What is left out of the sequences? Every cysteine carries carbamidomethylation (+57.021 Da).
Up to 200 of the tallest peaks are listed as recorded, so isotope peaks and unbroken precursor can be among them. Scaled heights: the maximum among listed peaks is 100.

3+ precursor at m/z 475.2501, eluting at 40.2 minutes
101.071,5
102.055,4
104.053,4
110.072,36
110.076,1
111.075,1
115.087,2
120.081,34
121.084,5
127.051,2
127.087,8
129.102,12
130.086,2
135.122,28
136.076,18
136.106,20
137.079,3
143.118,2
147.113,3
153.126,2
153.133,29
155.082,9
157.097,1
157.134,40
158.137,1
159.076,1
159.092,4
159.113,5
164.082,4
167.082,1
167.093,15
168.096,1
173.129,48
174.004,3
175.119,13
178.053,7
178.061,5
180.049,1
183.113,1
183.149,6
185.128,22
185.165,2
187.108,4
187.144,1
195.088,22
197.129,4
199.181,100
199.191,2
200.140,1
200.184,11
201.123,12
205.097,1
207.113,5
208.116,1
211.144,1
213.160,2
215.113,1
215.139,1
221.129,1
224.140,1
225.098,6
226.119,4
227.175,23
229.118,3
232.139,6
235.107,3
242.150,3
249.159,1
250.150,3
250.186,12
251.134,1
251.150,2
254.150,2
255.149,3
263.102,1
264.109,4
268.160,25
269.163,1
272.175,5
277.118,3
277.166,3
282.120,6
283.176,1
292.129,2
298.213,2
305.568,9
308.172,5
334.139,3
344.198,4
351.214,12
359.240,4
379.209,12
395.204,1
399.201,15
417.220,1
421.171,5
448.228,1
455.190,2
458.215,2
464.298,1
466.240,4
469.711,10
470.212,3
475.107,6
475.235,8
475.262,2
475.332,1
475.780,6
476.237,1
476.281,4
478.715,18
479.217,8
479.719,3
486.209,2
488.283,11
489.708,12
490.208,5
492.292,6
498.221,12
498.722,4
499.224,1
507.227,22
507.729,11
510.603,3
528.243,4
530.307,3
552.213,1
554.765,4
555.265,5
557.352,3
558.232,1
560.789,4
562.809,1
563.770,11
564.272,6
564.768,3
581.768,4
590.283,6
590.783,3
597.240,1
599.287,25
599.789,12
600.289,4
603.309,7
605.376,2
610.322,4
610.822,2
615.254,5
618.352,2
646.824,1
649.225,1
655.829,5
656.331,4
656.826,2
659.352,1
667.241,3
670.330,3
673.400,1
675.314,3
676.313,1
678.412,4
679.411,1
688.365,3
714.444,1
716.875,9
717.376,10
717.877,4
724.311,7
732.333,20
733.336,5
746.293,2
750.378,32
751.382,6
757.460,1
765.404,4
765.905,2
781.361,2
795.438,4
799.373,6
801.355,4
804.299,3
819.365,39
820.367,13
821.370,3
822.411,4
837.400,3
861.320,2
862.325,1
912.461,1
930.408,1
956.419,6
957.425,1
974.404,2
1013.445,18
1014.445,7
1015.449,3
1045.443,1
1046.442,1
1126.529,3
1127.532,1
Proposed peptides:
#1 IIALGHSGFEMDK(+6.02) - 0.99
PTMs: a heavy SILAC label on K13 | Monoisotopic mass: 1422.7273 Da | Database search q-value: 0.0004 | Precursor neutral mass: 1422.728 Da | Order not shown by the fragments: none
Fragment assignments:
153.133 → y1+
268.160 → y2+
399.201 → y3+
528.243 → y4+
675.314 → y5+
732.333 → y6+
819.365 → y7+
956.419 → y8+
478.715 → y8++
1013.445 → y9+
507.227 → y9++
1126.529 → y10+
563.770 → y10++
599.287 → y11++
655.829 → y12++
227.175 → b2+
298.213 → b3+
605.376 → b6+
135.122 → y1-H2O+
136.106 → y1-NH3+
250.150 → y2-H2O+
251.134 → y2-NH3+
801.355 → y7-H2O+
469.711 → y8-H2O++
498.221 → y9-H2O++
554.765 → y10-H2O++
590.283 → y11-H2O++
646.824 → y12-H2O++
199.181 → a2+
157.134 → int(IA-CO)
167.093 → int(GH-CO)
185.128 → int(IA)
195.088 → int(GH)
205.097 → int(GF)
225.098 → int(HS)
242.150 → int(ALG)
264.109 → int(GHS-H2O)
277.118 → int(FE)
282.120 → int(GHS)
292.129 → int(SGF)
308.172 → int(LGH)
334.139 → int(GFE)
379.209 → int(ALGH)
395.204 → int(LGHS)
421.171 → int(SGFE)
102.055 → E immonium
104.053 → M immonium
110.072 → H immonium
120.081 → F immonium
111.075 → H immonium isotope
121.084 → F immonium isotope
158.137 → int(IA-CO) isotope
168.096 → int(GH-CO) isotope
200.184 → a2+ isotope
269.163 → y2+ isotope
470.212 → y8-H2O++ isotope
479.217 → y8++ isotope
479.719 → y8++ 2nd isotope
498.722 → y9-H2O++ isotope
499.224 → y9-H2O++ 2nd isotope
507.729 → y9++ isotope
555.265 → y10-H2O++ isotope
564.272 → y10++ isotope
564.768 → y10++ 2nd isotope
590.783 → y11-H2O++ isotope
599.789 → y11++ isotope
600.289 → y11++ 2nd isotope
656.331 → y12++ isotope
656.826 → y12++ 2nd isotope
676.313 → y5+ isotope
733.336 → y6+ isotope
820.367 → y7+ isotope
821.370 → y7+ 2nd isotope
957.425 → y8+ isotope
1014.445 → y9+ isotope
1015.449 → y9+ 2nd isotope
1127.532 → y10+ isotope

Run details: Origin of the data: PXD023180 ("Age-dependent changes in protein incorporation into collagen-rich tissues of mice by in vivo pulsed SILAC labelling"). Species: Mus musculus. Sample conditions: treatment: pulsed SILAC heavy lysine diet. enzyme=trypsin. Fragment ions were generated by HCD.